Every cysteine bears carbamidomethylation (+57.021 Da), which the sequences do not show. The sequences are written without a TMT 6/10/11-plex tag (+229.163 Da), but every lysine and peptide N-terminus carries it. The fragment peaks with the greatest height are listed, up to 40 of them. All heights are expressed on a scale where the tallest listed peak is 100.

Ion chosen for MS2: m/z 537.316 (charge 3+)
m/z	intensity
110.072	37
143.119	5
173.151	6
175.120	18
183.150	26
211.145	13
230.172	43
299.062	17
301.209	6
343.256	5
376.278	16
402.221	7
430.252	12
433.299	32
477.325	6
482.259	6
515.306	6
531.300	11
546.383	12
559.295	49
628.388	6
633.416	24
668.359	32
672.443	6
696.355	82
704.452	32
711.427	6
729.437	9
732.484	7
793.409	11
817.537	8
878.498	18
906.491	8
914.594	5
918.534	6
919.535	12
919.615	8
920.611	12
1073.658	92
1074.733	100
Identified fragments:
376.278 → y1 +K
433.299 → y2 +G
546.383 → y3 +L
633.416 → y4 +S
704.452 → y5 +A
817.537 → y6 +L
914.594 → y7 +P
301.209 → b1 +A
430.252 → b2 +E
559.295 → b3 +E
696.355 → b4 +H
793.409 → b5 +P
906.491 → b6 +L
531.300 → a3
668.359 → a4
878.498 → a6
183.150 → PL-CO internal
211.145 → PL internal
110.072 → immonium H
230.172 → tag ion
Best candidate: AEEHPLASLGK [confident]
Modifications: only the fixed ones; Formula: C66[13C]8H122N16[15N]2O21; Calculated monoisotopic mass: 1608.9241 Da; Matched intensity: 58%; Backbone bonds with an ion: 10 of 10; Protein match: 3-hydroxyisobutyryl-CoA hydrolase (H16_A2291, Q0K9D4)

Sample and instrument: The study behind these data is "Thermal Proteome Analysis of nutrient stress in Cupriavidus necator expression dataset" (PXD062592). The sample under study is from Cupriavidus necator H16. Proteolytic enzyme: trypsin. Source instrument: Q Exactive. The peak lists were processed by MaxQuant, which moves fragments of known charge to their 1+ m/z.